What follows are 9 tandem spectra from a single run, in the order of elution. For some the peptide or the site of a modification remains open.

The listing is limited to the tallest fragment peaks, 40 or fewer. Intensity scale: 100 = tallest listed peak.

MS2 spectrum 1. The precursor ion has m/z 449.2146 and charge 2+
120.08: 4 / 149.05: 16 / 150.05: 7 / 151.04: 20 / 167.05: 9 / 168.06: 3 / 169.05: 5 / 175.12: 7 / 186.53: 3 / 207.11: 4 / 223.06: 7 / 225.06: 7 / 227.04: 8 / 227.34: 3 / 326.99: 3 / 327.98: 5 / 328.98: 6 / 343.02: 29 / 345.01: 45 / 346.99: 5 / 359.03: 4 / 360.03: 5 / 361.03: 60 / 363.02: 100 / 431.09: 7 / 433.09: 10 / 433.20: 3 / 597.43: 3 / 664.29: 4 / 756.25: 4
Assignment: unidentified

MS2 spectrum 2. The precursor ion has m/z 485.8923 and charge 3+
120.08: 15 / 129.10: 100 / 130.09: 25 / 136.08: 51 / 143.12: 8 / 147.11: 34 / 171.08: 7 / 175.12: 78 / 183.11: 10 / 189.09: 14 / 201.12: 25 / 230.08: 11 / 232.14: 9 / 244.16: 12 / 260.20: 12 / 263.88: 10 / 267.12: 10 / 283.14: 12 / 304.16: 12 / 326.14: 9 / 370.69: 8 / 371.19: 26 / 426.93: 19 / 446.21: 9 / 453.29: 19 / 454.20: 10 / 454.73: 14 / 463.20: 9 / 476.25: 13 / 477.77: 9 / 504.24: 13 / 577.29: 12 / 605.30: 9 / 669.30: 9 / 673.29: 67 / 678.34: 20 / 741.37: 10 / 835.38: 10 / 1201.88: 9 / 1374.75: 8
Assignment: unidentified

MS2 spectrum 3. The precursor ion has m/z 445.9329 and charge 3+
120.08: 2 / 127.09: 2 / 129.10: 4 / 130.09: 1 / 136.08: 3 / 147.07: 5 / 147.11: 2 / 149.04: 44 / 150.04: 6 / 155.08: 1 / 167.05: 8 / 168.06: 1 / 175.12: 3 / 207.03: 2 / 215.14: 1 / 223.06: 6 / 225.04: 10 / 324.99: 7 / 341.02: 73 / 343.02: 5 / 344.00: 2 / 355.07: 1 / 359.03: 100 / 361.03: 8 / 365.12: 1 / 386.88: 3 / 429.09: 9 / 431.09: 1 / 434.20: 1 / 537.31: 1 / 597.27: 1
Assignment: unknown

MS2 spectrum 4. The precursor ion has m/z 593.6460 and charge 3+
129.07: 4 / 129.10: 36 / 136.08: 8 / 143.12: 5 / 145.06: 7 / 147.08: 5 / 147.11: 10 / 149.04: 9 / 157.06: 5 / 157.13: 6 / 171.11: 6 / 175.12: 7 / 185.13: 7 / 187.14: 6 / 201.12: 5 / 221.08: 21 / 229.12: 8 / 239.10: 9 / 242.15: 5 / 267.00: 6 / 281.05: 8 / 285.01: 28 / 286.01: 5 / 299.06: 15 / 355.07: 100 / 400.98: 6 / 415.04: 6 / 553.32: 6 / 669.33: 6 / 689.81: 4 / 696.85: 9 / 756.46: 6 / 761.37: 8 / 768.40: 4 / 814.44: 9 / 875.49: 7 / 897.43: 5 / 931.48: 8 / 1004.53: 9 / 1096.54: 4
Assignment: unidentified

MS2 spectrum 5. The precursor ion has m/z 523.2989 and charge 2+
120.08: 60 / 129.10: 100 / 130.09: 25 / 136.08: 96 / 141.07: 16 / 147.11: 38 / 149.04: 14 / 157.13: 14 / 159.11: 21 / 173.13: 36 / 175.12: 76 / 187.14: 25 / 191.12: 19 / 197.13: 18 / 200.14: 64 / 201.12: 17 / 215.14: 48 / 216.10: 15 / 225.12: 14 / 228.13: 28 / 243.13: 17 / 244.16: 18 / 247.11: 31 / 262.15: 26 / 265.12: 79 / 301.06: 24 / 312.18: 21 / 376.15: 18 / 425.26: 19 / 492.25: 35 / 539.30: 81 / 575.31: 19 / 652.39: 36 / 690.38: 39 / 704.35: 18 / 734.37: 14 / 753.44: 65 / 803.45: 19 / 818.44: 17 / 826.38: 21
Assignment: ELISQSQLK - favoured
Assignments:
120.08: 60 ? / 129.10: 100 y1-H2O+ / 130.09: 25 y1-NH3+ / 136.08: 96 ? / 141.07: 16 ? / 147.11: 38 y1+ / 149.04: 14 ? / 157.13: 14 ? / 159.11: 21 ? / 173.13: 36 ? / 175.12: 76 ? / 187.14: 25 ? / 191.12: 19 ? / 197.13: 18 ? / 200.14: 64 ? / 201.12: 17 ? / 215.14: 48 a2+ / 216.10: 15 ? / 225.12: 14 b2-H2O+ / 228.13: 28 ? / 243.13: 17 b2+ / 244.16: 18 ? / 247.11: 31 ? / 262.15: 26 ? / 265.12: 79 ? / 301.06: 24 ? / 312.18: 21 ? / 376.15: 18 ? / 425.26: 19 ? / 492.25: 35 ? / 539.30: 81 ? / 575.31: 19 ? / 652.39: 36 ? / 690.38: 39 y6+ / 704.35: 18 ? / 734.37: 14 ? / 753.44: 65 ? / 803.45: 19 y7+ / 818.44: 17 ? / 826.38: 21 ?

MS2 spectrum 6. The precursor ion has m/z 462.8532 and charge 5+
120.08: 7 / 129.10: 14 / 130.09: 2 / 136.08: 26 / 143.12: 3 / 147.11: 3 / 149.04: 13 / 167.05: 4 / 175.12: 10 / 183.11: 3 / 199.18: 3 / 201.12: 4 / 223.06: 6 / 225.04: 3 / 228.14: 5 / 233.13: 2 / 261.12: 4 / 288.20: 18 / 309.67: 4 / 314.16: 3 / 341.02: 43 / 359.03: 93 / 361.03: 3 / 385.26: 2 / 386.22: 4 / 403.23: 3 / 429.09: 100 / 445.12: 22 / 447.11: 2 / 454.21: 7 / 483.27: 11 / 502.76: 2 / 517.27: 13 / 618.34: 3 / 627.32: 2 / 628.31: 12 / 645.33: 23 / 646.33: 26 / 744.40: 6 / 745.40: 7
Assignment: unknown

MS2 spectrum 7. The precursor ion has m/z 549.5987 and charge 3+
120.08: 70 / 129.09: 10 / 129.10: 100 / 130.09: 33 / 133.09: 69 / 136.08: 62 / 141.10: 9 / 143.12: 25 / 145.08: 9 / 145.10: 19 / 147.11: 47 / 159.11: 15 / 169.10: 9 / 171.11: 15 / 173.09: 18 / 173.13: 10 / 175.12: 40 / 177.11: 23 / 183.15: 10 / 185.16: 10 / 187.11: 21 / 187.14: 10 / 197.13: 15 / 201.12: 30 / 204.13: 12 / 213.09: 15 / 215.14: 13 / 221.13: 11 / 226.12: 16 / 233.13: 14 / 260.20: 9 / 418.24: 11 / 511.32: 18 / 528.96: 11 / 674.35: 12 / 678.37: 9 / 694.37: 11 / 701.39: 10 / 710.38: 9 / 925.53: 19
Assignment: not identified

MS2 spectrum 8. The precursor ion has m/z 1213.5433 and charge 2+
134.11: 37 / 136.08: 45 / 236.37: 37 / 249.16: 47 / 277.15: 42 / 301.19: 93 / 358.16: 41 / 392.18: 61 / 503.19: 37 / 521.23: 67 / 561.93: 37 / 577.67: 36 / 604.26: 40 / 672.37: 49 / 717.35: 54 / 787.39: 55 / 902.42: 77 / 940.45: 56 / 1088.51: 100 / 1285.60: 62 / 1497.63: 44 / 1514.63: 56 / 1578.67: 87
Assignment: YLDELTLNDNM(+15.99)WDDGNSLGPK - probable
Assignments:
134.11: 37 ? / 136.08: 45 Y immonium / 236.37: 37 ? / 249.16: 47 a2+ / 277.15: 42 b2+ / 301.19: 93 y3+ / 358.16: 41 internal LDE / 392.18: 61 b3+ / 503.19: 37 ? / 521.23: 67 b4+ / 561.93: 37 ? / 577.67: 36 ? / 604.26: 40 ? / 672.37: 49 y7+ / 717.35: 54 b6-H2O+ / 787.39: 55 y8+ / 902.42: 77 y9+ / 940.45: 56 ? / 1088.51: 100 y10+ / 1285.60: 62 ? / 1497.63: 44 ? / 1514.63: 56 ? / 1578.67: 87 y14+

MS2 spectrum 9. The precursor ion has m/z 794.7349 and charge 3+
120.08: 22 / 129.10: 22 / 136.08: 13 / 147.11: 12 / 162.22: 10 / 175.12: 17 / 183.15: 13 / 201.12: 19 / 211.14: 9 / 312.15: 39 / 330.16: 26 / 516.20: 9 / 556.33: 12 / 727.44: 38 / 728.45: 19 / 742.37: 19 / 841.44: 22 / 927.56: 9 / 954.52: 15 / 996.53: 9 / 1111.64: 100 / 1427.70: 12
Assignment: no reliable match

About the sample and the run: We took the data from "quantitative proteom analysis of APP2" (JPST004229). The origin of the sample is Arabidopsis thaliana. Protein cleavage by trypsin. Instrument: Orbitrap Exploris 480 (fragmentation by HCD).